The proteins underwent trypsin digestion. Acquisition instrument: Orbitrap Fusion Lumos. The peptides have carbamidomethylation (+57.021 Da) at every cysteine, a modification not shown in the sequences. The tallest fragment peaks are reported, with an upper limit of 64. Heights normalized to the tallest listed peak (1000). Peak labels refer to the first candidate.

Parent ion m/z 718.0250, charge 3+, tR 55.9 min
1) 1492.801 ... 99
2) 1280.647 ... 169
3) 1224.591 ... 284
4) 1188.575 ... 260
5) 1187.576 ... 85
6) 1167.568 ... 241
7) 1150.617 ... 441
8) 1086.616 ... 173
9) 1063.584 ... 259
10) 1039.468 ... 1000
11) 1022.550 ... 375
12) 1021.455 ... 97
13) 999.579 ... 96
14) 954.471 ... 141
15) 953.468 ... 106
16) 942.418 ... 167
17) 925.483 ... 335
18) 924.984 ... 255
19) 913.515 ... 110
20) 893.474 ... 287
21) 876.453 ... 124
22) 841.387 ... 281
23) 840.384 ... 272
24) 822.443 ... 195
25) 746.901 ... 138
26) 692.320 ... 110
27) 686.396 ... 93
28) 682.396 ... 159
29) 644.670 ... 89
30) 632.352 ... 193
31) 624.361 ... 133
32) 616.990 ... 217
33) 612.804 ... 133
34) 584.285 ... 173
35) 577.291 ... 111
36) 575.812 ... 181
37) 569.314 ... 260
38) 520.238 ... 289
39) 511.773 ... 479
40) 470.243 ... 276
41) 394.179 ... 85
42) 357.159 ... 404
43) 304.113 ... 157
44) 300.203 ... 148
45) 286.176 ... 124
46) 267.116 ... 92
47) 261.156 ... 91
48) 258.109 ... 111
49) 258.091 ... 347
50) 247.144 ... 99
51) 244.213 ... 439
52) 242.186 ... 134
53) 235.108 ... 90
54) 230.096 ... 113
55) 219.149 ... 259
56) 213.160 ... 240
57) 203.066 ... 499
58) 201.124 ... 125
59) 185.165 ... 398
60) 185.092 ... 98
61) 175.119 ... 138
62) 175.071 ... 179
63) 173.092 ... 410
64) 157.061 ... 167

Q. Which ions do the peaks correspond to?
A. 261.156 y2, 577.291 y5, 692.320 y6, 942.418 y8, 1039.468 y9, 520.238 y9 2+, 1167.568 y10, 584.285 y10 2+, 1280.647 y11, 1492.801 y13, 746.901 y13 2+, 876.453 y15 2+, 924.984 y16 2+, 616.990 y16 3+, 203.066 b2, 304.113 b3, 173.092 y3-NH3 2+, 1021.455 y9-H2O, 175.071 a2, 357.159 PCV internal, 470.243 PCVL internal, 569.314 PCVLV internal, 682.396 PCVLVI internal, 925.483 y16 2+ 13C

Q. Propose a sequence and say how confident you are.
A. SDTPCVLVIKPSYDTNTNK, confident